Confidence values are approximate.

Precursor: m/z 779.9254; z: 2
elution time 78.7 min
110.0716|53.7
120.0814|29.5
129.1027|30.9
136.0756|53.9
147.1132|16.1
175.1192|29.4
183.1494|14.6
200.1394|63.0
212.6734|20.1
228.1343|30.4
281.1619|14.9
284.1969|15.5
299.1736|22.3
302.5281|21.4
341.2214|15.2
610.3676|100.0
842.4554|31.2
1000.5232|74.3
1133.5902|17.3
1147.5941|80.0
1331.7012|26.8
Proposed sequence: QVALFSATMPPQIR
Probability: 0.99
Modified residues: none
Formula: C70H115N19O19S
Error: +1.6 ppm
Intensity explained: 65%
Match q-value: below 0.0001
Assigned peaks:
* 175.1192 = y1 +R
* 610.3676 = y5
* 842.4554 = y7 +TM
* 1000.5232 = y9 +SA
* 1147.5941 = y10 +F
* 228.1343 = b2 +QV
* 299.1736 = b3 +A
* 281.1619 = b3-H2O
* 200.1394 = a2
* 284.1969 = int VAL
* 120.0814 = immonium F

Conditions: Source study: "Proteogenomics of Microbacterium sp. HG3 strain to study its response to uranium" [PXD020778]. Origin (species): Microbacterium sp. Sample conditions: strain: HG3. Cleaved with trypsin. The spectra were recorded on Q Exactive HF.